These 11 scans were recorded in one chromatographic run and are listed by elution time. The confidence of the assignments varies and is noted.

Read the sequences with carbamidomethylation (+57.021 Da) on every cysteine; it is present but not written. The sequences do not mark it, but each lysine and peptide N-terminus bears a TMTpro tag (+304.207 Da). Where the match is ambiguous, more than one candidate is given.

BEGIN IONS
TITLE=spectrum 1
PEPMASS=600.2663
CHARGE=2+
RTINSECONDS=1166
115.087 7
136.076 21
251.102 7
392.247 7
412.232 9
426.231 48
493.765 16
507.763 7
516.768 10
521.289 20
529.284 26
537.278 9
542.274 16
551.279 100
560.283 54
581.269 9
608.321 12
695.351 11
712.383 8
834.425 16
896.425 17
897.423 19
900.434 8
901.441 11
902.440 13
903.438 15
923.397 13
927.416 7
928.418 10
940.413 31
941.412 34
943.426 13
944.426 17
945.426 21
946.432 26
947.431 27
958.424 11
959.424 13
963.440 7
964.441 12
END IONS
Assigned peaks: {"imm Y": 136.08, "y2-H3PO4": 251.10, "b1": 392.25, "b5^2": 426.23, "b6^2": 507.76, "b2": 521.29, "precursor-H3PO4^2": 551.28, "y5-H3PO4": 581.27, "b3": 608.32, "b4": 695.35, "b5-NH3": 834.43}
Peptide matches:
1. SESSRYS(+79.97) | firm, 99%

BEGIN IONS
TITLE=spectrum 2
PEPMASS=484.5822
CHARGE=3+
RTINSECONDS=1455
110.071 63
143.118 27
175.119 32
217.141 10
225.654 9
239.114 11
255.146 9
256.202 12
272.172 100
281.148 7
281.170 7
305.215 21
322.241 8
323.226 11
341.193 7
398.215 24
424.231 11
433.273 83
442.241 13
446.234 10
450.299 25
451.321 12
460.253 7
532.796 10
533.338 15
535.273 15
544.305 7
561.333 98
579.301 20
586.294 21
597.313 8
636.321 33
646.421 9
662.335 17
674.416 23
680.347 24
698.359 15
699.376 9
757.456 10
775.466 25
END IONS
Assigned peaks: {"imm H": 110.07, "y1": 175.12, "internal TH": 239.11, "y2-NH3": 255.15, "y2": 272.17, "whole tag": 305.22, "y3-H3PO4": 341.19, "b1": 433.27, "y4-H3PO4": 442.24, "a2": 533.34, "b2-NH3": 544.31, "b2": 561.33, "y5-H3PO4": 579.30, "a3": 646.42, "b3": 674.42, "y6-H3PO4": 680.35, "b4-H2O": 757.46, "b4": 775.47}
Peptide matches:
1. QQITHTS(+79.97)PR | firm, 98%

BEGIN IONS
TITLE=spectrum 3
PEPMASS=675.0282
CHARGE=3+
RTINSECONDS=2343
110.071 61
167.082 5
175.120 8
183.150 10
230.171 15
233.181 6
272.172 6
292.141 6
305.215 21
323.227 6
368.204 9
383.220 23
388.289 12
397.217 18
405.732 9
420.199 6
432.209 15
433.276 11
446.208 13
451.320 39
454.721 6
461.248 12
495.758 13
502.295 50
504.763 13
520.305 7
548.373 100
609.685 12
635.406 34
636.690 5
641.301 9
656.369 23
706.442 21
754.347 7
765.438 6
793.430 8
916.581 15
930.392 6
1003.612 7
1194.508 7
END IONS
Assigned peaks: {"imm H": 110.07, "internal PGH": 292.14, "whole tag": 305.22, "b5-H3PO4^2": 397.22, "internal PGHQ": 420.20, "b1": 433.28, "b5^2": 446.21, "y1": 451.32, "b6-H3PO4^2": 461.25, "b2-H3PO4": 502.30, "b7-H3PO4^2": 504.76, "y2": 548.37, "y3": 635.41, "b4-H3PO4": 656.37, "y4": 706.44, "b4": 754.35, "b5-H3PO4": 793.43, "y6": 916.58, "y7": 1003.61}
Peptide matches:
1. QS(+79.97)PGHQSPLASPK via the M+1 peak | firm, 99%

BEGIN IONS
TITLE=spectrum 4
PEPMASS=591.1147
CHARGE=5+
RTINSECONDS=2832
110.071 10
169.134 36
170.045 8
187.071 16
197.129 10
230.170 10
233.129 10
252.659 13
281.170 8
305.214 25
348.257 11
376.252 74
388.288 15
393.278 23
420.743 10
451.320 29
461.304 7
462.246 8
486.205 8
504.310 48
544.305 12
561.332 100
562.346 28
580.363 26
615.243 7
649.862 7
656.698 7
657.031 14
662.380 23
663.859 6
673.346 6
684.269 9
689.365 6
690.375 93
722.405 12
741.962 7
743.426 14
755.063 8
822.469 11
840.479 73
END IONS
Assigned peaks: {"y5^2": 281.17, "whole tag": 305.21, "a1": 348.26, "b1": 376.25, "b2": 504.31, "b3-NH3": 544.31, "b3": 561.33}
Peptide matches:
1. AQGVRSPLLRQSSSEQCSNLSSVR via the M+1 peak | speculative, 20%
2. AQGVRSPLLRQSSSEQCSN(+0.98)LSSVR | speculative, 15%
A deamidated peptide is hard to tell from a heavier isotope of the unmodified one.

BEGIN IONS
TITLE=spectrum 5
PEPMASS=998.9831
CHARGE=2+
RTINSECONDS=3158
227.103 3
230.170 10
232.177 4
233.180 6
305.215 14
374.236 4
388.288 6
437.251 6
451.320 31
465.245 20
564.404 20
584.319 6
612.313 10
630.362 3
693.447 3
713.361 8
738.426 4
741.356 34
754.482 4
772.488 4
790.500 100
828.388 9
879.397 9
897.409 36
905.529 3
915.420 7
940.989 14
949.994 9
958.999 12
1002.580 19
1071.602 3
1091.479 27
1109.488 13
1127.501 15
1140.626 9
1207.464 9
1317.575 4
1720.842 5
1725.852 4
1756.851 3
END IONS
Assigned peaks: {"internal PE": 227.10, "whole tag": 305.22, "a1": 437.25, "y1": 451.32, "b1": 465.25, "y2": 564.40, "a2": 584.32, "b2": 612.31, "y3": 693.45, "a3": 713.36, "b3": 741.36, "y4-H2O": 772.49, "y4": 790.50, "b4": 828.39, "b5-H3PO4": 897.41, "y5": 905.53, "precursor-H3PO4^2": 949.99, "y6": 1002.58, "y7-H3PO4": 1071.60, "b7-H3PO4": 1109.49, "b7": 1207.46}
Peptide matches:
1. CFESS(+79.97)PDPELK | firm, 99%

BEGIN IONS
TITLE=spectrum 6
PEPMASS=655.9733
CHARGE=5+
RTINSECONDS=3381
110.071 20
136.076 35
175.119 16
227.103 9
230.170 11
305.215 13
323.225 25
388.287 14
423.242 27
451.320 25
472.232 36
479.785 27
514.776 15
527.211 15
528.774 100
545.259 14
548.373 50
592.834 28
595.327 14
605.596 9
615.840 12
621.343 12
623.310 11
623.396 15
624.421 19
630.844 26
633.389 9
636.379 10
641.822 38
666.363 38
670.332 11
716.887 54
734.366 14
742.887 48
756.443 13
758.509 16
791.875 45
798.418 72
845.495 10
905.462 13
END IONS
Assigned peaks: {"imm H": 110.07, "whole tag": 305.22, "y1": 451.32, "y2": 548.37, "y6^2": 624.42, "b4": 633.39, "y4": 758.51}
Peptide matches:
1. GITGVEDKES(+79.97)WHGKPLPK via the M+1 peak | fair, 65%
2. GIT(+79.97)GVEDKESWHGKPLPK via the M+1 peak | speculative, 10%
Too few site-determining ions to place the modification firmly.

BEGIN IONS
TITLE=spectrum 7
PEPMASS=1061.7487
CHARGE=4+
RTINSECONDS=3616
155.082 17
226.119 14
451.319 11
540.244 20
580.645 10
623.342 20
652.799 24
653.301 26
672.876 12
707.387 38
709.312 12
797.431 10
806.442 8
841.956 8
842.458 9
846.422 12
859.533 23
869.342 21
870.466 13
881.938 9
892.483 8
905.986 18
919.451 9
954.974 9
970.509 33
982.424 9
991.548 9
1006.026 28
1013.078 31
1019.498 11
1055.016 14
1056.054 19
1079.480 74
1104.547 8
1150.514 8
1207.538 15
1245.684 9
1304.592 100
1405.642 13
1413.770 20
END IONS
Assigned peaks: {"internal PG": 155.08, "internal PGA": 226.12, "y8^2": 540.24, "b9^2": 623.34, "y11^2": 652.80, "y11^2+i": 653.30, "b10^2": 672.88, "b11-H3PO4^2": 707.39, "y5": 709.31, "b13-H3PO4^2": 806.44, "b14-H3PO4^2": 841.96, "b14-H3PO4^2+i": 842.46, "b13-H2O^2": 846.42, "b5": 859.53, "y6": 869.34, "b15-H3PO4^2": 870.47, "b14-H2O^2": 881.94, "b16-H3PO4^2": 905.99, "b15^2": 919.45, "b16^2": 954.97, "b17-H3PO4^2": 970.51, "y7": 982.42, "b18-H3PO4^2": 1006.03, "b17^2": 1019.50, "b18^2": 1055.02, "y8": 1079.48, "b19^2": 1104.55, "y9": 1150.51, "y10": 1207.54, "b9": 1245.68, "y11": 1304.59, "y12": 1405.64, "b11-H3PO4": 1413.77}
Peptide matches:
1. LVARN(+0.98)GEAEVS(+79.97)PTAGAEAVSGGGSGTGATPGAPLCCTLCR | good, 90%

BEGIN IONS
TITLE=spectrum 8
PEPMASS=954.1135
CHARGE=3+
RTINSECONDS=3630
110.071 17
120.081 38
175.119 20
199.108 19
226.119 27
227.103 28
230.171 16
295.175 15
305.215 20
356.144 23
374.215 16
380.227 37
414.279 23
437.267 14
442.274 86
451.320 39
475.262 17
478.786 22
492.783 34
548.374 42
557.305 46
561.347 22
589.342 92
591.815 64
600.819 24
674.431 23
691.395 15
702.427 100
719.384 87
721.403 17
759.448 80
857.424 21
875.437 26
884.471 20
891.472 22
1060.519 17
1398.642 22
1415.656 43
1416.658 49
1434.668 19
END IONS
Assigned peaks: {"imm H": 110.07, "imm F": 120.08, "y1": 175.12, "internal PE-CO": 199.11, "internal PQ": 226.12, "internal PE": 227.10, "b2^2": 295.18, "whole tag": 305.22, "internal PEE": 356.14, "y3": 374.22, "b4^2": 380.23, "a1": 414.28, "b1": 442.27, "y4": 475.26, "b6^2": 492.78, "b7^2": 557.31, "a2": 561.35, "b2": 589.34, "b8-H2O^2": 591.82, "b8^2": 600.82, "a3": 674.43, "b3": 702.43, "y6": 719.38, "b4": 759.45, "y8-H3PO4": 875.44, "y10-H3PO4": 1060.52, "y13-H3PO4": 1415.66, "y13-H3PO4+i": 1416.66}
Peptide matches:
1. HFLGPQESFPEENASS(+79.97)PFTQAR | fair, 80%
2. HFLGPQESFPEENAS(+79.97)SPFTQAR | speculative, 15%
Too few site-determining ions to place the modification firmly.

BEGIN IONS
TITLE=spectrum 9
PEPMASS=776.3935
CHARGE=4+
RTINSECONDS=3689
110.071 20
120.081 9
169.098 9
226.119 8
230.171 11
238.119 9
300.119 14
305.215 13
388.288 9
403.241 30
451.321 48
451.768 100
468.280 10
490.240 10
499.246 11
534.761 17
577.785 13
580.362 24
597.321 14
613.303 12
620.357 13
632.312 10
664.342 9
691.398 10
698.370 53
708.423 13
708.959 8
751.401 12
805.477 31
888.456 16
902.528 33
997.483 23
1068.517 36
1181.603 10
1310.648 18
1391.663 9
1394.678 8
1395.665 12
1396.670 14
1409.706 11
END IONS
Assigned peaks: {"internal PA": 169.10, "internal PQ": 226.12, "internal PSD": 300.12, "whole tag": 305.22, "y4^2": 403.24, "y1": 451.32, "y5^2": 451.77, "b1": 468.28, "y2": 580.36, "b2": 597.32, "y3-NH3": 691.40, "b3": 698.37, "y3": 708.42, "y4": 805.48, "y5": 902.53, "b6": 997.48, "b7": 1068.52, "b8": 1181.60, "b9": 1310.65, "b10": 1409.71}
Peptide matches:
1. YETPSDAIEVISPASS(+79.97)PAPPQEK via the M+1 peak | tentative, 45%
2. YETPSDAIEVIS(+79.97)PASSPAPPQEK via the M+1 peak | tentative, 40%
3. YETPSDAIEVISPAS(+79.97)SPAPPQEK via the M+1 peak | speculative, 10%
Too few site-determining ions to place the modification firmly.

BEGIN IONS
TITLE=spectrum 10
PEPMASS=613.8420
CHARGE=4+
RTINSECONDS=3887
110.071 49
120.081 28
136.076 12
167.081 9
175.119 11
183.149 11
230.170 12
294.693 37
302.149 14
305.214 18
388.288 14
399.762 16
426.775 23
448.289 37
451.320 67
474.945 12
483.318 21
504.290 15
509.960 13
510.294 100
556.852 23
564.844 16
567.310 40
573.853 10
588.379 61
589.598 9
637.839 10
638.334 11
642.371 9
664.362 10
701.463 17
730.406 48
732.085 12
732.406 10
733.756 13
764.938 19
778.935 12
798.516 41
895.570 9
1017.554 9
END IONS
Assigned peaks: {"imm H": 110.07, "imm F": 120.08, "imm Y": 136.08, "y2^2": 294.69, "whole tag": 305.21, "y4^2": 399.76, "b2^2": 426.78, "y5^2": 448.29, "y1": 451.32, "b3^2": 483.32, "b4^2": 556.85, "y2": 588.38, "y3": 701.46, "b7-H3PO4^2": 730.41, "b8-H3PO4^2": 778.94, "y4": 798.52, "y5": 895.57}
Peptide matches:
1. KDLFDYS(+79.97)PPLHK | firm, 99%

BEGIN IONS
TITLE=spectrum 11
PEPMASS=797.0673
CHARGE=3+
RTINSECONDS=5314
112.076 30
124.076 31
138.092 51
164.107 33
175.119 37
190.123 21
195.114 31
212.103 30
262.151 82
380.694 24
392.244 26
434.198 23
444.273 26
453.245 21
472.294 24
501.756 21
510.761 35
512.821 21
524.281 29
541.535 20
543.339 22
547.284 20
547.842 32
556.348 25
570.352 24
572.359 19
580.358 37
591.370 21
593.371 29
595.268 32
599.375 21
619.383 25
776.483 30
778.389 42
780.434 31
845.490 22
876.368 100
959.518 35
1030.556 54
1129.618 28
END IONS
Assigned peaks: {"y1": 175.12, "y2": 262.15, "b1": 392.24, "y4": 434.20, "y5": 547.28, "b5-H3PO4": 778.39, "b5": 876.37, "y9": 959.52, "y10": 1030.56, "y11": 1129.62}
Peptide matches:
1. STS(+79.97)TDLEAAVADALLLGDSR | tentative, 45%
2. ST(+79.97)STDLEAAVADALLLGDSR | speculative, 25%
3. STST(+79.97)DLEAAVADALLLGDSR | speculative, 15%
Too few site-determining ions to place the modification firmly.

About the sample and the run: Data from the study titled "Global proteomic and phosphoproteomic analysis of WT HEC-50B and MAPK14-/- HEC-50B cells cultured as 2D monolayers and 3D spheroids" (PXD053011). The sample material stems from Homo sapiens. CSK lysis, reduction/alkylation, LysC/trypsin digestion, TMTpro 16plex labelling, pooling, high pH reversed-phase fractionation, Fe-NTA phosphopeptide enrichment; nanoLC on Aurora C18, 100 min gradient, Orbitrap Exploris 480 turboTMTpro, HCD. Conditions of this sample: strain: HEC-50B; material: cells; time: 12 days culture; extract: phosphopeptides (Fe-NTA enrichment); mixed conditions: wild type and MAPK14 knockout, 2D monolayer and 3D spheroid; fraction: 3. Enzyme used for proteolysis: trypsin. Run on Orbitrap Exploris 480, fragmented with HCD.